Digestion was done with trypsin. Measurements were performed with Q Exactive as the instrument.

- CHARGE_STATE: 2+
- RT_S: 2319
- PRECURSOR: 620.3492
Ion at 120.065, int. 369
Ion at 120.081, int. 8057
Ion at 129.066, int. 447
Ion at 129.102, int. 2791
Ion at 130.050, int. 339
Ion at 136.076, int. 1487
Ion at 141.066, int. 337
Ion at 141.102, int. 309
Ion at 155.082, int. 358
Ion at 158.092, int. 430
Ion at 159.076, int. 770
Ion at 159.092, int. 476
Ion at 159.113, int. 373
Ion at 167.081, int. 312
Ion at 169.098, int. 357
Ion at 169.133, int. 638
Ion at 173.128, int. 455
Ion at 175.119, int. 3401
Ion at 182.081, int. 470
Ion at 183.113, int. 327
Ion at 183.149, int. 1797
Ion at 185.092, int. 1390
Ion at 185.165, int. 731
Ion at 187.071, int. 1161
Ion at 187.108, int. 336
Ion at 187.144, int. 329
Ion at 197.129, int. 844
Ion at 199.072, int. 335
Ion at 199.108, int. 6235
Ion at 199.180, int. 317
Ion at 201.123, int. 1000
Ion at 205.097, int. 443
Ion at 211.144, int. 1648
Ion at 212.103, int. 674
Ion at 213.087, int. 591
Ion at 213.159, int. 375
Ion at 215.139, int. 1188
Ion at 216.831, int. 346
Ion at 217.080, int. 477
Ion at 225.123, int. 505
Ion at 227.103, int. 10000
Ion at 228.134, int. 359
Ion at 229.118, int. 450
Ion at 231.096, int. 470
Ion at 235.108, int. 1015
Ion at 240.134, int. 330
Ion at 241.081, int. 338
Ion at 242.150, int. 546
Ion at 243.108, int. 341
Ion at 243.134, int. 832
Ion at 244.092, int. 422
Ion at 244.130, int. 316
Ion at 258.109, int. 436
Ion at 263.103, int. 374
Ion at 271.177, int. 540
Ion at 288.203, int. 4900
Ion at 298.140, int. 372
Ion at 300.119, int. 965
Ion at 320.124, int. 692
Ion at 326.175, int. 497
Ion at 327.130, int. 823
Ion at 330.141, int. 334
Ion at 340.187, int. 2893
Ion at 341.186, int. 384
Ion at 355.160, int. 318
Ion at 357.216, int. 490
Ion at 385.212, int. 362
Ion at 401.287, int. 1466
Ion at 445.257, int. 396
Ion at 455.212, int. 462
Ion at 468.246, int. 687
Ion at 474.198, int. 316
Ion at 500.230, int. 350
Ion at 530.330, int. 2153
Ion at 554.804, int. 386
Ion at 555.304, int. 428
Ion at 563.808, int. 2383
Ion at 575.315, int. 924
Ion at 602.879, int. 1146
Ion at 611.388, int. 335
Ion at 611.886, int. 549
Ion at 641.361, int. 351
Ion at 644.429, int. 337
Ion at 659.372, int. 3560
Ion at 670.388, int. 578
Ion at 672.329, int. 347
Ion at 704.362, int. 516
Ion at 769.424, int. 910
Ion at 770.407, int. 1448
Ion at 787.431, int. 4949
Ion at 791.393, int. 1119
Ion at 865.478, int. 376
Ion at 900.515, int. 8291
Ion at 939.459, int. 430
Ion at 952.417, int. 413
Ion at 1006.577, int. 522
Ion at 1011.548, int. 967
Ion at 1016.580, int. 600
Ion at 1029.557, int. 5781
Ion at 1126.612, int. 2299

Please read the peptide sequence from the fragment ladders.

Precursor m/z 620.3492 at 2+ works out to 1238.684 Da neutral mass.

Here is the y series, read from the C-terminus and starting from water plus a proton (19.018):
y1 175.119: +156.101 = R
y2 288.203: +113.084 = L/I
y3 401.287: +113.084 = L/I
y4 530.330: +129.043 = E
y5 659.372: +129.042 = E
y6 787.431: +128.059 = Q
y7 900.515: +113.084 = L/I
y8 1029.557: +129.042 = E
y9 1126.612: +97.055 = P
Difference between MH+ and the last y ion: 113.08 = L/I

With a proton (1.007) as the starting point, the b ladder from the N-terminus reads:
b2 211.144: +210.137 = a gap consistent with L/I + P
b3 340.187: +129.043 = E

IPELQEELLR, calculated mass 1238.687 Da, is the peptide that was matched. The steps do not tell L from I, so the letters chosen there are not shown by the ladders.

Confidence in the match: 99%
Marked peaks:
175.119 y1+
288.203 y2+
401.287 y3+
530.330 y4+
659.372 y5+
787.431 y6+
900.515 y7+
1029.557 y8+
1126.612 y9+
563.808 y9++
211.144 b2+
340.187 b3+
158.092 y1-NH3+
271.177 y2-NH3+
641.361 y5-H2O+
769.424 y6-H2O+
770.407 y6-NH3+
385.212 y6-H2O++
1011.548 y8-H2O+
554.804 y9-H2O++
183.149 a2+
199.108 internal PE-CO
215.139 internal EL-CO
225.123 internal EL-H2O
227.103 internal PE
242.150 internal LQ
243.134 internal EL
258.109 internal QE
468.246 internal PELQ
555.304 y9-H2O++ isotope